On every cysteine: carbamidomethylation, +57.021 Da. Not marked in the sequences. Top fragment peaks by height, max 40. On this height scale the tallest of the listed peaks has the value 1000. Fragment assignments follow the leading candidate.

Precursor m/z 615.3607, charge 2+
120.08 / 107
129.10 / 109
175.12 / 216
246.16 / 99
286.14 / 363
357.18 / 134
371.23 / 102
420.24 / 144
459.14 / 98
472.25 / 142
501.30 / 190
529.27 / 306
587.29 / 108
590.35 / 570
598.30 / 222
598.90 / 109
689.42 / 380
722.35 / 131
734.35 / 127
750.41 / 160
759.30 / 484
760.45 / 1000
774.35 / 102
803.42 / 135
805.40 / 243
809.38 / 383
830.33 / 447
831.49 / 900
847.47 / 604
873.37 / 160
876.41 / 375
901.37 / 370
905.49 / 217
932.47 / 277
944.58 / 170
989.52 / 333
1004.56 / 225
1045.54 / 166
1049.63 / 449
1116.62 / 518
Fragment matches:
129.10	y1-H2O+
286.14	b3+
357.18	int GDLA
371.23	int VGLT
420.24	y4+
590.35	y6+
689.42	y7+
760.45	y8+
831.49	y9+
944.58	y10+
1116.62	y12+
Interpretation: LGDLAAVGLTTAK
Confidence: 99%
Precursor error: +3.4 ppm
Share of listed intensity explained: 39%
From protein: AP2 domain transcription factor AP2VIII-2 (BN1205_022535, V4Z6Q7)
Protein positions: 1493-1505
Taxon: Toxoplasma gondii
Residues whose order the peaks leave open: G2-D3, G8-L9, T10-K13

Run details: Species listed for the study: Homo sapiens and Toxoplasma gondii RH. Sample conditions: strain: RH AP2XII-1 mAID / AP2XI-2 mAID; material: infected human foreskin fibroblast cells; genotype: AP2XII-1 and AP2XI-2 conditional double knockdown (auxin-inducible degron); treatment: indole-3-acetic acid (AP2 depletion); time: 48 h; medium: DMEM with 10% fetal bovine serum. Enzymatic digestion was performed using trypsin. Run on Q Exactive HF.